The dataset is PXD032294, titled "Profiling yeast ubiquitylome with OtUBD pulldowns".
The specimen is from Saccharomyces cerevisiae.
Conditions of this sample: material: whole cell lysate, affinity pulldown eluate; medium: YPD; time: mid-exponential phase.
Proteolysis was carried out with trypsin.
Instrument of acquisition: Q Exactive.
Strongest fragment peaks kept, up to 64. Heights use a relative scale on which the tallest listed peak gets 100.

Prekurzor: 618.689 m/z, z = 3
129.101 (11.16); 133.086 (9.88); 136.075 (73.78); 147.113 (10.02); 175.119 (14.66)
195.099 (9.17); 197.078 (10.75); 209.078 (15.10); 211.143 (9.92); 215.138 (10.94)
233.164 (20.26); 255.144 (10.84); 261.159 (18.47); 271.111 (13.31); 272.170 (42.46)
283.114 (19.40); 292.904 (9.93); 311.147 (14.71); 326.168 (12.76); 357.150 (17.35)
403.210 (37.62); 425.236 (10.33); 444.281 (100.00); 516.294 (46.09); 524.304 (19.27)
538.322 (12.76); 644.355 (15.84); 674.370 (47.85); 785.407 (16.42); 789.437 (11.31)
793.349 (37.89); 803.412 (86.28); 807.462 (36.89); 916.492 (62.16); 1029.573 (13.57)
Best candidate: LPLDVVSTILETEPSLK (almost certain)
Modifications: none
Formula: C84H144N18O28
Theoretical neutral mass: 1853.0397 Da
Matched intensity: 51%
Backbone bonds with an ion: 8 of 16
Protein match: Ribosomal lysine N-methyltransferase 1 (RKM1, Q08961)
Taxon: Saccharomyces cerevisiae
Order taken from the database: L1-P2, L3-V5, V6-T8, T12-E13, P14-L16
Identified fragments:
129.101 (11.16) (y1-18); 133.086 (9.88) (unknown); 136.075 (73.78) (unknown); 147.113 (10.02) (y1); 175.119 (14.66) (unknown)
195.099 (9.17) (unknown); 197.078 (10.75) (unknown); 209.078 (15.10) (unknown); 211.143 (9.92) (b2); 215.138 (10.94) (int TI)
233.164 (20.26) (unknown); 255.144 (10.84) (unknown); 261.159 (18.47) (unknown); 271.111 (13.31) (unknown); 272.170 (42.46) (unknown)
283.114 (19.40) (unknown); 292.904 (9.93) (unknown); 311.147 (14.71) (unknown); 326.168 (12.76) (int PLD); 357.150 (17.35) (unknown)
403.210 (37.62) (unknown); 425.236 (10.33) (int PLDV); 444.281 (100.00) (y4); 516.294 (46.09) (unknown); 524.304 (19.27) (int PLDVV)
538.322 (12.76) (b5); 644.355 (15.84) (unknown); 674.370 (47.85) (y6); 785.407 (16.42) (y7-18); 789.437 (11.31) (unknown)
793.349 (37.89) (unknown); 803.412 (86.28) (y7); 807.462 (36.89) (b8-18); 916.492 (62.16) (y8); 1029.573 (13.57) (y9)